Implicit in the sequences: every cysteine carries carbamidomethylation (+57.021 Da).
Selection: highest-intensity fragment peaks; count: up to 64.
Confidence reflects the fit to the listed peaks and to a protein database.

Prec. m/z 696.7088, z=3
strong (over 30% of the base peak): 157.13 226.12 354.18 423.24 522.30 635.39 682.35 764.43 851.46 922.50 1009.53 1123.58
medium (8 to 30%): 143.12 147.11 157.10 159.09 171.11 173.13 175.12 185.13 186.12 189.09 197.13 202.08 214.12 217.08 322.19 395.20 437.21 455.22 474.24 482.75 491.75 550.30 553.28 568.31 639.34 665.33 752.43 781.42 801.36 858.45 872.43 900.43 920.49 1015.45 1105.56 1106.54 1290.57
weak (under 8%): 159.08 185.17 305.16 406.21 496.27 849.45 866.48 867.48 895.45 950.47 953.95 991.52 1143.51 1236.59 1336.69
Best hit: ALPQQTLNVNSASELVTFR
Posterior probability: 99%
Modified residues: none
Chemical formula: C91H150N26O30
Explained intensity: 71%
Backbone bonds with an ion: 14 of 18
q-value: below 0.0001
From protein: 1,4-dihydroxy-2-naphthoate octaprenyltransferase (B9G79_15595, A0A1Z3NBQ9)
Organism: Bdellovibrio bacteriovorus
Observed mass: 2087.105 Da
Order not fixed by the main ion series: A1-L2, P3-T6
Marked peaks: 851.46 is y7, 522.30 is y4, 635.39 is y5, 423.24 is y3, 1123.58 is y10, 1009.53 is y9, 764.43 is y6, 354.18 is int(PQQ), 682.35 is int(PQQTLN), 922.50 is y8, 226.12 is int(PQ), 157.13 is a2, 175.12 is y1, 455.22 is int(PQQT), 1106.54 is y10-NH3, 322.19 is y2, 185.13 is b2, 217.08 is int(SE), 568.31 is int(PQQTL), 202.08 is int(NS), 214.12 is int(NV), 189.09 is int(SE-CO), 639.34 is b6, 186.12 is int(NV-CO), 1105.56 is y10-H2O, 752.43 is b7, 991.52 is y9-H2O, 895.45 is y16-NH3++, 849.45 is b8-NH3, 406.21 is y3-NH3, 305.16 is y2-NH3, 496.27 is y9-H2O++, 159.08 is int(SA), 1336.69 is y12, 866.48 is b8

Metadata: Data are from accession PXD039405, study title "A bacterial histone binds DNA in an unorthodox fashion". Sample conditions: organism: Bdellovibrio bacteriovorus; material: cells; extract: whole cell extract; method: Q Exactive, HCD, 120 min gradient. The protease used was trypsin. Peptides were fragmented with HCD.